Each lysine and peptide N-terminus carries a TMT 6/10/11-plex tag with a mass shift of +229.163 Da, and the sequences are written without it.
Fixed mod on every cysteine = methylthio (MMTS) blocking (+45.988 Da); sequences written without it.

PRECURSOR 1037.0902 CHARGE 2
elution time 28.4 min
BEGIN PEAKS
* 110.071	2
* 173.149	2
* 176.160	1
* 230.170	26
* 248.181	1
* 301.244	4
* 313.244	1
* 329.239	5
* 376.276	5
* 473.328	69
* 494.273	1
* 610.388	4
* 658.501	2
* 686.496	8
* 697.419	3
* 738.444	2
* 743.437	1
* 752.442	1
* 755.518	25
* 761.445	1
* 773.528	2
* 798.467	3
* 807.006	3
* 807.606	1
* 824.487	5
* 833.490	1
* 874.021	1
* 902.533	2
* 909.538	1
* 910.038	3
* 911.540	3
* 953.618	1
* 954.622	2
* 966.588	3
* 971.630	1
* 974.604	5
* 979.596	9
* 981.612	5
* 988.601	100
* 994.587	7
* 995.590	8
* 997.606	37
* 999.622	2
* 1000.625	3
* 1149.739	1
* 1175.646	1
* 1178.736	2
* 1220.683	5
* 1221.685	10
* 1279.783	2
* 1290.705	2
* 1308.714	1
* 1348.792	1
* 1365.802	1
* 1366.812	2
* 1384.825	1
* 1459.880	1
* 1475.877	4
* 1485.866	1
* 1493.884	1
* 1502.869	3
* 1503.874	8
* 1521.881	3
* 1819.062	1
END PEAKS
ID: VKS(+79.97)PEPVTSHPK
Certainty: 0.99
Alternative assignments: -
Modified residues: phosphorylation on S3 | Theoretical neutral mass: 2072.1640 Da | Explained intensity: 41% | Cleavages seen: 9 of 11 | Source protein: Titin (Ttn, A2ASS6) | Species: Mus musculus
Peak identities:
ion	m/z
y1	376.276
y2	473.328
y3	610.388
y4	697.419
y5	798.467
y7	994.587
y9	1220.683
b1	329.239
b2	686.496
b3-H3PO4	755.518
b5-H3PO4	981.612
b9-H3PO4	1365.802
b10-H3PO4	1502.869
a1	301.244
a2	658.501
Imm-H	110.071
cleaved tag	230.170

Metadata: Source organism: Mus musculus. Experimental condition: strain: C57BL/6J; material: quadriceps muscle; extract: TiO2 phosphopeptide enrichment (acetyl-lysine flow-through); sex: male; mixed groups: young, aged, aged + Corylin, pooled reference. Protein digestion was performed with trypsin. The peptides were measured on Orbitrap Fusion Lumos.